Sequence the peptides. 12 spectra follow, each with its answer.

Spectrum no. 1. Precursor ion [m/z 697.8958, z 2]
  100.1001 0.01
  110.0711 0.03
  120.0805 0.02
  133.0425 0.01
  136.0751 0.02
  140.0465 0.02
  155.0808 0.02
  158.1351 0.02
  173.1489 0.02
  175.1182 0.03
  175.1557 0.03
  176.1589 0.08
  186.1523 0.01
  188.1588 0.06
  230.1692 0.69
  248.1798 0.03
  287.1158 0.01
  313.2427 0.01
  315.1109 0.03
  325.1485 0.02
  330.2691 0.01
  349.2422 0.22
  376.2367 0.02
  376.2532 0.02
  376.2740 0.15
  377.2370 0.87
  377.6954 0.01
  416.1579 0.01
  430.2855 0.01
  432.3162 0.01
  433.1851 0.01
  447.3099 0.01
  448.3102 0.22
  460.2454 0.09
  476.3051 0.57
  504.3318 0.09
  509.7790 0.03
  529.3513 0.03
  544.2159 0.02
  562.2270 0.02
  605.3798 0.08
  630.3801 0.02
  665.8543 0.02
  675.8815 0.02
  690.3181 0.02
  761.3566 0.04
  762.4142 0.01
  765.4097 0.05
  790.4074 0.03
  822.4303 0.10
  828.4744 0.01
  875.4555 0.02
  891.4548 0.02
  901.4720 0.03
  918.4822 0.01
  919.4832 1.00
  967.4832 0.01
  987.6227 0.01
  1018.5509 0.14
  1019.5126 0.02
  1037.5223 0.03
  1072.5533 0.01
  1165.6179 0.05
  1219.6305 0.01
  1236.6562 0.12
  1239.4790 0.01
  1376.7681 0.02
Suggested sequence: (+229.16)-FVPGC(+57.02)TQK(+229.16) (99%)
Peak annotations: y1 376.2740; y2 504.3318; y3 605.3798; y4 765.4097; y5 822.4303; y6 919.4832; y6++ 460.2454; y7 1018.5509; y7++ 509.7790; b1 377.2370; b2 476.3051; b4 630.3801; b5 790.4074; b6 891.4548; b7 1019.5126; y6-H2O 901.4720; a1 349.2422; a2 448.3102; a5 762.4142; internal PG 155.0808; internal PGC(+57.02) 315.1109; internal PGC(+57.02)T 416.1579; internal PGC(+57.02)TQ 544.2159; immonium F 120.0805; immonium C(cam) 133.0425; cleaved tag 230.1692

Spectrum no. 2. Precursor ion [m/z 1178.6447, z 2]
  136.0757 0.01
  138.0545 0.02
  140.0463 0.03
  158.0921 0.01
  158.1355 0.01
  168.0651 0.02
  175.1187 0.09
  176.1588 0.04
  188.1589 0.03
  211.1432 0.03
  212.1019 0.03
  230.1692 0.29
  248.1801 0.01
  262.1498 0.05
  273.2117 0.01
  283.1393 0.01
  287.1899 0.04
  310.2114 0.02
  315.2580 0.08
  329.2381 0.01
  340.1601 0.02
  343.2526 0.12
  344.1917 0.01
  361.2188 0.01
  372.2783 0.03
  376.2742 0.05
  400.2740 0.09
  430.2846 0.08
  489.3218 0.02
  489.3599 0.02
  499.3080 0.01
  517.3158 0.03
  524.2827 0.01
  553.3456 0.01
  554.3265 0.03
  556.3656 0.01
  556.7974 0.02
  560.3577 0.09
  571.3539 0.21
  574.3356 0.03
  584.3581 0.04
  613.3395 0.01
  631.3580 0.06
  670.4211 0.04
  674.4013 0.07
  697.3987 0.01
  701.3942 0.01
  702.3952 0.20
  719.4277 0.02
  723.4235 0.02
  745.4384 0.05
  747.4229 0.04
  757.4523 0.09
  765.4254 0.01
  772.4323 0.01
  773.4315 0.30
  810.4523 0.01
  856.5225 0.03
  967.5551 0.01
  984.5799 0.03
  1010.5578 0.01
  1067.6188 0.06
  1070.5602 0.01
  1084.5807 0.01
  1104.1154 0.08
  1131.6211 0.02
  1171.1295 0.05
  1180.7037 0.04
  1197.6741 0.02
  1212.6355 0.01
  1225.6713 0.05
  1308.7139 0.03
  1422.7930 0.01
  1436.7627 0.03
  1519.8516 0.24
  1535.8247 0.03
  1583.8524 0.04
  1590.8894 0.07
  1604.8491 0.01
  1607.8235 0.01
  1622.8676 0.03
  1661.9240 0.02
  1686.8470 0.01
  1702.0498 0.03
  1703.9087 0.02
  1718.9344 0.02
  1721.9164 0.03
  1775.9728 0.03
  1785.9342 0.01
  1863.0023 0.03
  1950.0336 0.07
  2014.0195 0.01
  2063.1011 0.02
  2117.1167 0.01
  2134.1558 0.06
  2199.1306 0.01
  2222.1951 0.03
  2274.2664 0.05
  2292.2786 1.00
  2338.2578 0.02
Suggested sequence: (+229.16)-LSSGGAAPNQLM(+15.99)QVSVPLVSR (99%)
Peak annotations: y1 175.1187; y2 262.1498; y3 361.2188; y5 571.3539; y6 670.4211; y7 757.4523; y8 856.5225; y9 984.5799; y10 1131.6211; y14 1583.8524; y20 2014.0195; b1 343.2526; b2 430.2846; b3 517.3158; b4 574.3356; b5 631.3580; b6 702.3952; b7 773.4315; b11 1225.6713; b15 1686.8470; b16 1785.9342; y1-NH3 158.0921; y3-NH3 344.1917; y5-H2O 553.3456; y5-NH3 554.3265; y9-NH3 967.5551; y10-CH4SO 1067.6188; y11-CH4SO 1180.7037; y13-CH4SO 1422.7930; y14-CH4SO 1519.8516; y15-CH4SO 1590.8894; y16-CH4SO 1661.9240; y18-CH4SO 1775.9728; y19-CH4SO 1863.0023; y20-CH4SO 1950.0336; b3-H2O 499.3080; b12-CH4SO 1308.7139; b13-CH4SO 1436.7627; b14-CH4SO 1535.8247; b15-CH4SO 1622.8676; a1 315.2580; a3 489.3218; a6 674.4013; a7 745.4384; a11 1197.6741; internal APN 283.1393; internal VPL 310.2114; internal PNQ 340.1601; cleaved tag 230.1692

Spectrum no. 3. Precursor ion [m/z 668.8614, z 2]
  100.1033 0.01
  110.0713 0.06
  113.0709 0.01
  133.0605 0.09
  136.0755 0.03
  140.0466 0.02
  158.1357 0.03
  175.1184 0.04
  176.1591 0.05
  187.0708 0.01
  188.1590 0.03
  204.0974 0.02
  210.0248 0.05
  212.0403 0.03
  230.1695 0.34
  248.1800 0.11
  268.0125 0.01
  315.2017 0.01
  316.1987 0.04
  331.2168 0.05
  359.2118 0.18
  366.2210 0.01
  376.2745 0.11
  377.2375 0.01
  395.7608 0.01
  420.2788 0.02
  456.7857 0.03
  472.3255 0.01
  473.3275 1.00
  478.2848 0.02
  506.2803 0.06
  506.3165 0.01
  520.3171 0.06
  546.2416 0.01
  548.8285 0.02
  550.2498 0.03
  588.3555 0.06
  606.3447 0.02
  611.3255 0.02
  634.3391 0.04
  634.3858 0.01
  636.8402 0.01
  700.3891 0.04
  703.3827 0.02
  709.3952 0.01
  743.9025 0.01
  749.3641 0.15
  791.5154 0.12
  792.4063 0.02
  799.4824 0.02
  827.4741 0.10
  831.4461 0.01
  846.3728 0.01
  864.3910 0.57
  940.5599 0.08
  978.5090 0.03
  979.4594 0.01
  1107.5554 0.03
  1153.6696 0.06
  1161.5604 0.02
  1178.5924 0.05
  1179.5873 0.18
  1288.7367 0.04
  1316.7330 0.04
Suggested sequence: (+229.16)-EFQDDPK(+229.16) (99%)
Peak annotations: y1 376.2745; y2 473.3275; y3 588.3555; y4 703.3827; y5 831.4461; y6 978.5090; b1 359.2118; b2 506.2803; b3 634.3391; b4 749.3641; b5 864.3910; b5-H2O 846.3728; a1 331.2168; a2 478.2848; a3 606.3447; cleaved tag 230.1695

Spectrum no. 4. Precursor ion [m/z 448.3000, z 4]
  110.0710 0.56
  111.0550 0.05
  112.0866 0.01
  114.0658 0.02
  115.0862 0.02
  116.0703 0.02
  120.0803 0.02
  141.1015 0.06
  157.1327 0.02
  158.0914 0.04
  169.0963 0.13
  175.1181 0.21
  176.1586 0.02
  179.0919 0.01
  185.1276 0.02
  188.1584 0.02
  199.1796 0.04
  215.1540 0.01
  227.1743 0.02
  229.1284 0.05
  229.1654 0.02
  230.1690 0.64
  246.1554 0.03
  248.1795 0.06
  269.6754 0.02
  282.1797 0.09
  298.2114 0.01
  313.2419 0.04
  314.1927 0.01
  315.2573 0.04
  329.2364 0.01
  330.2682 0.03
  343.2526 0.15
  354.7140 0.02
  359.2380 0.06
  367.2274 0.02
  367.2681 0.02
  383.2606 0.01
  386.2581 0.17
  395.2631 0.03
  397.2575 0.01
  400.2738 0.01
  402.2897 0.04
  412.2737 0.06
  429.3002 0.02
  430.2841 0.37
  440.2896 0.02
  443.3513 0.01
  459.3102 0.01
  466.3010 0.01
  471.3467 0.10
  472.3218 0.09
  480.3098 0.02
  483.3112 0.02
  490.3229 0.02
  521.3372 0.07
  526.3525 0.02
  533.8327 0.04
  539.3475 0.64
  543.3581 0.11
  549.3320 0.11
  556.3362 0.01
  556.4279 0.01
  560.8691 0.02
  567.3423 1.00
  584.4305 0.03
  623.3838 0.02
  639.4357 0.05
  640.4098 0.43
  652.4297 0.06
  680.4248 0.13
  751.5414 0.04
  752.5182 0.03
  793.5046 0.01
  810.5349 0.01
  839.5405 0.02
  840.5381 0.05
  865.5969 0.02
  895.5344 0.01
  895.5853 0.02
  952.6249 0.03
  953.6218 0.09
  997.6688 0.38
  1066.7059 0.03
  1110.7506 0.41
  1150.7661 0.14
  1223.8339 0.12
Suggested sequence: (+229.16)-LSHILK(+229.16)PAIIAR (99%)
Peak annotations: y1 175.1181; y2 246.1554; y3 359.2380; y4 472.3218; y5 543.3581; y6 640.4098; y7 997.6688; y8 1110.7506; y9 1223.8339; y11+++ 483.3112; b1 343.2526; b2 430.2841; b3 567.3423; b4 680.4248; b5 793.5046; b5++ 397.2575; b6 1150.7661; b8+++ 440.2896; y1-NH3 158.0914; y2-NH3 229.1284; y6-NH3 623.3838; b2-H2O 412.2737; b3-H2O 549.3320; a1 315.2573; a2 402.2897; a3 539.3475; a4 652.4297; prec++ 895.5853; internal PA-CO 141.1015; internal AI-CO 157.1327; internal PA 169.0963; internal AI 185.1276; internal IL-CO 199.1796; internal IL 227.1743; internal PAI 282.1797; internal AII 298.2114; internal PAII 395.2631; internal LK(+229.16)-CO 443.3513; internal PAIIA 466.3010; internal LK(+229.16) 471.3467; internal K(+229.16)PA 526.3525; internal ILK(+229.16) 584.4305; internal LK(+229.16)PA 639.4357; immonium H 110.0710; immonium R-NH3 112.0866; cleaved tag 230.1690

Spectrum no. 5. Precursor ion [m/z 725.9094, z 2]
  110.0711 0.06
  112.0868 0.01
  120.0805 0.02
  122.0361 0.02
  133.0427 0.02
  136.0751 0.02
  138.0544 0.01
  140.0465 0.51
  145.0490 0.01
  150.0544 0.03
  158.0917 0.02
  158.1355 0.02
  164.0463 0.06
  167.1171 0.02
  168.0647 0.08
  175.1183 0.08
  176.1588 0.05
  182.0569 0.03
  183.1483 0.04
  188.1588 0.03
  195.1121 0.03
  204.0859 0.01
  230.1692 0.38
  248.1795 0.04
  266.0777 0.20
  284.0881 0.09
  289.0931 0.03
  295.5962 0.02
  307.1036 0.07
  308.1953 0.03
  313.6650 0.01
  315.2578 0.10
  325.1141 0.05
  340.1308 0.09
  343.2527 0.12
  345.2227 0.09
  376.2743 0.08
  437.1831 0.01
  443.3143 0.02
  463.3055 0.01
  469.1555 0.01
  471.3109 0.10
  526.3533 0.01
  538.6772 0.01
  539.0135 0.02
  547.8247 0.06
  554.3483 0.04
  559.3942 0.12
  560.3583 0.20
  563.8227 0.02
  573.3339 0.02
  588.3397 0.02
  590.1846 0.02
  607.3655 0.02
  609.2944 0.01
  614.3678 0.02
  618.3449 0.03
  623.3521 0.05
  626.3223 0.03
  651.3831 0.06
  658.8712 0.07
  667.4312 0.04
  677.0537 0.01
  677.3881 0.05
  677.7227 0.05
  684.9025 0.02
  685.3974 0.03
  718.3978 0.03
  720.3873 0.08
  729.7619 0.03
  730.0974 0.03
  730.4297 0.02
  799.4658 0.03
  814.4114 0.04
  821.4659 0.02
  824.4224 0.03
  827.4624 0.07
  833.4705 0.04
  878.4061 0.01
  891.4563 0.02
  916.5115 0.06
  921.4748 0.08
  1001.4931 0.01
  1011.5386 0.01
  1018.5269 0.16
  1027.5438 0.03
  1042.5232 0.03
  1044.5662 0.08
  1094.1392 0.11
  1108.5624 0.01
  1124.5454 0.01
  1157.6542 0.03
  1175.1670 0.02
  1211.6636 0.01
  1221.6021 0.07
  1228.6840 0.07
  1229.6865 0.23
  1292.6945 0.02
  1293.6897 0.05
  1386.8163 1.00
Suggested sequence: (+229.16)-IQM(+15.99)LC(+57.02)PSK(+229.16) (90%)
Peak annotations: y1 376.2743; y2 463.3055; y3 560.3583; y4 720.3873; y5 833.4705; y7 1108.5624; b1 343.2527; b2 471.3109; b3 618.3449; b5 891.4563; y6-CH4SO 916.5115; y7-CH4SO 1044.5662; b3-CH4SO 554.3483; b4-CH4SO 667.4312; b5-CH4SO 827.4624; b7-CH4SO 1011.5386; a1 315.2578; a2 443.3143; immonium C(cam) 133.0427; cleaved tag 230.1692

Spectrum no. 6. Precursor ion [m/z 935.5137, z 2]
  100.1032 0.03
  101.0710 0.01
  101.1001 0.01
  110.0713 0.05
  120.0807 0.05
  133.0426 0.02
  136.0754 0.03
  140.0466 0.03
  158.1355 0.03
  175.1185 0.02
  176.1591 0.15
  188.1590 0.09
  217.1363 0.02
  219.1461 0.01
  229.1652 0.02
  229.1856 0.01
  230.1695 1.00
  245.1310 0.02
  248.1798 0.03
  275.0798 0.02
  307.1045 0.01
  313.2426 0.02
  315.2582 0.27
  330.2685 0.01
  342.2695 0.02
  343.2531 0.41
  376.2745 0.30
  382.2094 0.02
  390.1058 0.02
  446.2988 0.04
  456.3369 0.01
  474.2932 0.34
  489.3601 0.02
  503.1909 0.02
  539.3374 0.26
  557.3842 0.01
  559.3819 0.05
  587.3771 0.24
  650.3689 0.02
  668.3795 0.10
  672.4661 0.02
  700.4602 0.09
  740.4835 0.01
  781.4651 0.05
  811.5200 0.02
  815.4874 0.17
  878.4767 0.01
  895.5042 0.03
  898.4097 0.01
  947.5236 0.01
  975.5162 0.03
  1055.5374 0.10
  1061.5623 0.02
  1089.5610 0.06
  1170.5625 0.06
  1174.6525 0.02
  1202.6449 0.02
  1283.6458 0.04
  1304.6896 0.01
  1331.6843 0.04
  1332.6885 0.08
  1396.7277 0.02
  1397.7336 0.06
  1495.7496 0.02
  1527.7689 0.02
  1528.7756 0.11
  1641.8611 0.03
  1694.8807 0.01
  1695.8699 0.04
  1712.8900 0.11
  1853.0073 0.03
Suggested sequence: (+229.16)-IMLLDC(+57.02)NLEYK(+229.16) (99%)
Peak annotations: y1 376.2745; y2 539.3374; y3 668.3795; y4 781.4651; y5 895.5042; y6 1055.5374; y7 1170.5625; y8 1283.6458; y9 1396.7277; y10 1527.7689; b1 343.2531; b2 474.2932; b3 587.3771; b4 700.4602; b5 815.4874; b6 975.5162; b7 1089.5610; b8 1202.6449; b9 1331.6843; y3-H2O 650.3689; y5-NH3 878.4767; a1 315.2582; a2 446.2988; a3 559.3819; a4 672.4661; a6 947.5236; a7 1061.5623; a8 1174.6525; internal ML-CO 217.1363; internal ML 245.1310; internal C(+57.02)N 275.0798; internal DC(+57.02)N 390.1058; internal LDC(+57.02)N 503.1909; immonium C(cam) 133.0426; immonium Y 136.0754; cleaved tag 230.1695

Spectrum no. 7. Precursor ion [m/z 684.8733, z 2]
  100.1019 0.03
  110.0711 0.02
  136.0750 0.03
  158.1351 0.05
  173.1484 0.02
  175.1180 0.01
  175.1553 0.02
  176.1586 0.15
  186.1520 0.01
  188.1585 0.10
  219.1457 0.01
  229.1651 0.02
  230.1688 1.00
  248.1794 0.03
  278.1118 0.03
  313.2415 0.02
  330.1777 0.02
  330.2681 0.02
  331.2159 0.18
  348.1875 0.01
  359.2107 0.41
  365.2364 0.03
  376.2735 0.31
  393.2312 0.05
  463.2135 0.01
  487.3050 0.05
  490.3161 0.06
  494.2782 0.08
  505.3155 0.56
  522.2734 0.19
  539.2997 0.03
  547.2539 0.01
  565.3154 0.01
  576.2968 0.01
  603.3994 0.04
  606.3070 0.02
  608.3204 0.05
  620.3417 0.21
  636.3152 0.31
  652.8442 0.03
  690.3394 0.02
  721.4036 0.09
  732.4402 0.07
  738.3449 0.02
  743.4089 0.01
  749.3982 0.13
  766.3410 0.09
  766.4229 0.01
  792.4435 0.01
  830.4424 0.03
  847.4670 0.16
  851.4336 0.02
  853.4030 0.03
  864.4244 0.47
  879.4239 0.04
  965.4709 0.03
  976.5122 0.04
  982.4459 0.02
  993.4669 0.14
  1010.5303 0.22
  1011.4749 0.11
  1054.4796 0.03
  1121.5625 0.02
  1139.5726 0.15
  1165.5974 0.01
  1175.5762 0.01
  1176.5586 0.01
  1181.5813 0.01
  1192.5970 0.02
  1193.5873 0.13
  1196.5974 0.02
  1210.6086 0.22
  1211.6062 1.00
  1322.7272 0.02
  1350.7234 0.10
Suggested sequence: (+229.16)-EYNIDEK(+229.16) (95%)
Peak annotations: y1 376.2735; y2 505.3155; y3 620.3417; y5 847.4670; y6 1010.5303; b1 359.2107; b2 522.2734; b3 636.3152; b4 749.3982; b5 864.4244; b6 993.4669; y2-H2O 487.3050; y5-NH3 830.4424; a1 331.2159; a2 494.2782; a3 608.3204; a4 721.4036; a6 965.4709; internal YN 278.1118; immonium Y 136.0750; cleaved tag 230.1688

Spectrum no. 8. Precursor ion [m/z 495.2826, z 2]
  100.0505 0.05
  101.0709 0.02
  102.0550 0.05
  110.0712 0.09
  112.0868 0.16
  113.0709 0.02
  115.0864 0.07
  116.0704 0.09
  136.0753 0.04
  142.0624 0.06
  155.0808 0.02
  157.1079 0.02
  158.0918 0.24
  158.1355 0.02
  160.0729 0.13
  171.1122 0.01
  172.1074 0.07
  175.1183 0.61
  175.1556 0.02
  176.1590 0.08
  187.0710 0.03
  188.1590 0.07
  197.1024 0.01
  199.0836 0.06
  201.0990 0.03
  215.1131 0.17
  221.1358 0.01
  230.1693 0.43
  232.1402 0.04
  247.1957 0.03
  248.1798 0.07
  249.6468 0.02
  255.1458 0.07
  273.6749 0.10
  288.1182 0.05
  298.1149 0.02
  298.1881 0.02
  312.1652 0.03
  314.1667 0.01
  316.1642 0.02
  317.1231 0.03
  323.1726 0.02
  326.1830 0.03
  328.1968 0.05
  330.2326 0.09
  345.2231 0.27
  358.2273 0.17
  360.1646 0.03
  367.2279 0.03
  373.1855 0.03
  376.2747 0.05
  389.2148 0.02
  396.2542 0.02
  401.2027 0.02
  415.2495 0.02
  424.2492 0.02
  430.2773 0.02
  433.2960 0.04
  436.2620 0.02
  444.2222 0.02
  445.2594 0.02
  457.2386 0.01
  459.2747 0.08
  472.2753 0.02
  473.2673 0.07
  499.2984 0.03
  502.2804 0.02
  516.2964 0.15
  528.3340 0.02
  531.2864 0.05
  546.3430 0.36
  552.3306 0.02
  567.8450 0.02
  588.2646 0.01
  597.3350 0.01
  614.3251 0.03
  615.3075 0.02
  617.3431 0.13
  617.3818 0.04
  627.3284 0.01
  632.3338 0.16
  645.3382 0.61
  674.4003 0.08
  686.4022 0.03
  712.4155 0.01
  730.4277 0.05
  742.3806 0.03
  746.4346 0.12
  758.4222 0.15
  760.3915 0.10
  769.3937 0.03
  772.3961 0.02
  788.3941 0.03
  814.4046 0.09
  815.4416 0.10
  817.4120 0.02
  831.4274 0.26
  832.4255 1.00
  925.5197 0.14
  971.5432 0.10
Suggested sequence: (+229.16)-QTGELGR (98%)
Peak annotations: y1 175.1183; y2 232.1402; y3 345.2231; y5 531.2864; y6 632.3338; b1 358.2273; b2 459.2747; b3 516.2964; b4 645.3382; b5 758.4222; b6 815.4416; y1-H2O 157.1079; y1-NH3 158.0918; y2-NH3 215.1131; y3-NH3 328.1968; y4-NH3 457.2386; y6-H2O 614.3251; y6-NH3 615.3075; b4-H2O 627.3284; a1 330.2326; a4 617.3431; a5 730.4277; internal TGE 288.1182; internal TGEL 401.2027; immonium Q 101.0709; immonium E 102.0550; immonium R-NH3 112.0868; cleaved tag 230.1693

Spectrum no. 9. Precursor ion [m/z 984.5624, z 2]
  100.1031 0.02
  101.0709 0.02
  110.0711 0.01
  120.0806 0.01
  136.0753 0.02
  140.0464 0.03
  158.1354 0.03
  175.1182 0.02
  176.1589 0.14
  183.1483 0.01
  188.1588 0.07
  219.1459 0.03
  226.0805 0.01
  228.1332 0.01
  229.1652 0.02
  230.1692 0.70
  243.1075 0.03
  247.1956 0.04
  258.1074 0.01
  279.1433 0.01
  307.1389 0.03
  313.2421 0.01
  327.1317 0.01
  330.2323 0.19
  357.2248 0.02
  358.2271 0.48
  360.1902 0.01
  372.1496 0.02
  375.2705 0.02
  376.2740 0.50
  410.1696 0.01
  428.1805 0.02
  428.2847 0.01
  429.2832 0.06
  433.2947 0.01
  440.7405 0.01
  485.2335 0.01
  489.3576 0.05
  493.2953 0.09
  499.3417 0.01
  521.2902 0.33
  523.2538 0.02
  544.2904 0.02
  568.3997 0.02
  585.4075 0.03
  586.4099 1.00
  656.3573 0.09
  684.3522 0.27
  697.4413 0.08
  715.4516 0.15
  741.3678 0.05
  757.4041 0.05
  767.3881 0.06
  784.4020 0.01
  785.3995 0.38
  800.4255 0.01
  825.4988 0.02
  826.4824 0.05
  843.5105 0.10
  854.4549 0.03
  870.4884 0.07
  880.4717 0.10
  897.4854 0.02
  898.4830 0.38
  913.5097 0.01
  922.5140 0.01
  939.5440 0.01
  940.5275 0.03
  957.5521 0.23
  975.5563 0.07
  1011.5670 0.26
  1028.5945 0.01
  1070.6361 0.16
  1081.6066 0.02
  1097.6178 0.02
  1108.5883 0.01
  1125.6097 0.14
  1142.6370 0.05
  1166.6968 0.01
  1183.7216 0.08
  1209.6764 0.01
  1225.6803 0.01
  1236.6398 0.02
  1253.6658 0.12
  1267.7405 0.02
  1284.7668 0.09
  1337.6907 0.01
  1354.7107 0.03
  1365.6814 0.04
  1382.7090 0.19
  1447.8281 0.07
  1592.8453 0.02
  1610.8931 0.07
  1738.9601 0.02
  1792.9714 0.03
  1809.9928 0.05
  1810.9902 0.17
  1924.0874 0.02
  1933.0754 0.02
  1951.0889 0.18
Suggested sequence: (+229.16)-QYYTLLNQEPLK(+229.16) (99%)
Peak annotations: y1 376.2740; y2 489.3576; y3 586.4099; y4 715.4516; y5 843.5105; y6 957.5521; y7 1070.6361; y8 1183.7216; y9 1284.7668; y10 1447.8281; y11 1610.8931; b1 358.2271; b2 521.2902; b3 684.3522; b4 785.3995; b5 898.4830; b6 1011.5670; b7 1125.6097; b8 1253.6658; b9 1382.7090; b11 1592.8453; y3-H2O 568.3997; y4-H2O 697.4413; y5-H2O 825.4988; y5-NH3 826.4824; y6-H2O 939.5440; y6-NH3 940.5275; y8-NH3 1166.6968; y9-NH3 1267.7405; b4-H2O 767.3881; b5-H2O 880.4717; b7-NH3 1108.5883; b8-NH3 1236.6398; b9-NH3 1365.6814; a1 330.2323; a2 493.2953; a3 656.3573; a4 757.4041; a5 870.4884; a7 1097.6178; a8 1225.6803; a9 1354.7107; prec-H2O++ 975.5563; internal LN 228.1332; internal NQ 243.1075; internal QE 258.1074; internal YY 327.1317; internal NQE 372.1496; internal YYT-H2O 410.1696; internal YYT 428.1805; internal LNQE 485.2335; immonium Q 101.0709; immonium Y 136.0753; cleaved tag 230.1692

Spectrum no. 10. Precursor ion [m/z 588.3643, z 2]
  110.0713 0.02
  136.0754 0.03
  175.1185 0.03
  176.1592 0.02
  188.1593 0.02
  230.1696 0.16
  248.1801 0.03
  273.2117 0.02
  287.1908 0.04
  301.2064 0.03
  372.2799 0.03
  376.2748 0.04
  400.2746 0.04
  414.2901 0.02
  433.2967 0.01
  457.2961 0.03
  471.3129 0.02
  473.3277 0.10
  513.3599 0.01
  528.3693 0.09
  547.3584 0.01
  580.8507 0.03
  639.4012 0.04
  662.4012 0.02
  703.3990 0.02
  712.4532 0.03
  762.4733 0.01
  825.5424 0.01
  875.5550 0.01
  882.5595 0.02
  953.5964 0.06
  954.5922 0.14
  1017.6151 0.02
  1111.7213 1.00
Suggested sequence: (+229.16)-GLGVM(+15.99)PK(+229.16) (90%)
Peak annotations: y1 376.2748; y2 473.3277; b1 287.1908; b2 400.2746; b3 457.2961; b5 703.3990; y5-CH4SO 712.4532; y6-CH4SO 825.5424; b5-CH4SO 639.4012; a2 372.2799; cleaved tag 230.1696

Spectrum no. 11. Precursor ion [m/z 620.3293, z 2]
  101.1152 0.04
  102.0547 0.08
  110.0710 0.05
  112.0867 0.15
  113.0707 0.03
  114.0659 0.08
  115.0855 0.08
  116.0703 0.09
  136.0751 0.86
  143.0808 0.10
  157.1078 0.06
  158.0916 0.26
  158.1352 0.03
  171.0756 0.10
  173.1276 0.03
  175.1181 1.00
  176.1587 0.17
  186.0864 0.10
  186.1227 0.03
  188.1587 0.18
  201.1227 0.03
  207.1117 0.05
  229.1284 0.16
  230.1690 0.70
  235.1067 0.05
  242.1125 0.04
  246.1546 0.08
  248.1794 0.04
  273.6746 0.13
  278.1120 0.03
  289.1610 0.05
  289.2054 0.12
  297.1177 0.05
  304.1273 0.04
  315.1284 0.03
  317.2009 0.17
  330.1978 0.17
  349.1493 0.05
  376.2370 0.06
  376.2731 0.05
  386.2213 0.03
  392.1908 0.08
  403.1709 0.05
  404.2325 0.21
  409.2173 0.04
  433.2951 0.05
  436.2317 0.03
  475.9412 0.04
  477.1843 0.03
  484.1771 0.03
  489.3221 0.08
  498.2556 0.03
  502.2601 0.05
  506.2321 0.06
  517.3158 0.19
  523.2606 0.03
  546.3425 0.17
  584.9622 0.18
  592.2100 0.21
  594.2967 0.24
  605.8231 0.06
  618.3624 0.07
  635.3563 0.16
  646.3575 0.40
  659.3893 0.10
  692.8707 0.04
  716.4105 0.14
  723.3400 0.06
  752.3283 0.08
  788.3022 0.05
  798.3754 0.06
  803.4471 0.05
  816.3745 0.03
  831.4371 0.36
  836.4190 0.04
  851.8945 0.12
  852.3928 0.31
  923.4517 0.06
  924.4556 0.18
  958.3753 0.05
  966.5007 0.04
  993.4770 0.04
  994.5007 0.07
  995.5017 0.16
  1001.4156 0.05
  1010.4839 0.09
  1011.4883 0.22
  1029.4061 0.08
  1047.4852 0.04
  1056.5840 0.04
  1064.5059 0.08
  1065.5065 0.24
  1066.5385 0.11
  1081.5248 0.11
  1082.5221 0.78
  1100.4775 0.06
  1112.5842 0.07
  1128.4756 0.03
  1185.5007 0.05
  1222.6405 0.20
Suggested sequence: (+229.16)-SSIEANYAR (99%)
Peak annotations: y1 175.1181; y2 246.1546; y3 409.2173; y4 523.2606; y5 594.2967; y6 723.3400; y7 836.4190; y8 923.4517; b1 317.2009; b2 404.2325; b3 517.3158; b4 646.3575; b6 831.4371; b7 994.5007; y1-H2O 157.1078; y1-NH3 158.0916; y2-NH3 229.1284; y3-NH3 392.1908; y4-NH3 506.2321; b2-H2O 386.2213; a1 289.2054; a2 376.2370; a3 489.3221; a4 618.3624; a6 803.4471; a7 966.5007; internal EAN-H2O 297.1177; internal EAN 315.1284; internal ANY 349.1493; immonium E 102.0547; immonium R-NH3 112.0867; immonium Y 136.0751; cleaved tag 230.1690

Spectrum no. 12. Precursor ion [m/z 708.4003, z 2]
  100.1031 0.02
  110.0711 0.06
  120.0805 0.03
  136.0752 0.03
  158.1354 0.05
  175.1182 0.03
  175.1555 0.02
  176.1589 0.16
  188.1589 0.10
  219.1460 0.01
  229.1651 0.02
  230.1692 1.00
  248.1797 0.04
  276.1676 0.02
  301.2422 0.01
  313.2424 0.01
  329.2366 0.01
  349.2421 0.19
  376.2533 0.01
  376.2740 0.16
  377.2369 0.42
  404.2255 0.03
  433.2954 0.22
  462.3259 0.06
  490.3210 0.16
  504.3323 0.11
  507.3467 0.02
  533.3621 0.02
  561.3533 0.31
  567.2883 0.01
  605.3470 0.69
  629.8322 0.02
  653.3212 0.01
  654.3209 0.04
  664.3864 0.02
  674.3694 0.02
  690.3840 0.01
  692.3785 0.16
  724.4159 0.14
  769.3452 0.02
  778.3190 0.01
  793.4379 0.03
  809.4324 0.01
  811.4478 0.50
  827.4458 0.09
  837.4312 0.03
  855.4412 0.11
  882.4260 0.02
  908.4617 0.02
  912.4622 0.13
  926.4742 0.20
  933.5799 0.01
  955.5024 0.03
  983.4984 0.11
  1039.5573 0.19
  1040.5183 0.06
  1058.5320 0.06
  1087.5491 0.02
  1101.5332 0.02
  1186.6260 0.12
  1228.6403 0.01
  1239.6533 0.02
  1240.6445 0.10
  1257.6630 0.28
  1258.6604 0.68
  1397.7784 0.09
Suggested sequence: (+229.16)-FLDSYGAGK(+229.16) (99%)
Peak annotations: y1 376.2740; y2 433.2954; y3 504.3323; y4 561.3533; y5 724.4159; y6 811.4478; y7 926.4742; y8 1039.5573; b1 377.2369; b2 490.3210; b3 605.3470; b4 692.3785; b5 855.4412; b6 912.4622; b7 983.4984; b8 1040.5183; y6-H2O 793.4379; y7-H2O 908.4617; b4-H2O 674.3694; b5-H2O 837.4312; a1 349.2421; a2 462.3259; a4 664.3864; a5 827.4458; a7 955.5024; immonium F 120.0805; immonium Y 136.0752; cleaved tag 230.1692

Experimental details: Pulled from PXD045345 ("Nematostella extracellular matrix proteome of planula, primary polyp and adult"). The sample material stems from Nematostella vectensis. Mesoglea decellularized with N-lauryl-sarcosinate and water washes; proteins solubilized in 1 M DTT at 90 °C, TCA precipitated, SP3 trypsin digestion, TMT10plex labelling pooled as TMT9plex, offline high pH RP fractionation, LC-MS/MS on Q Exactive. Proteins were proteolysed with trypsin. Tandem mass spectra were obtained on Q Exactive.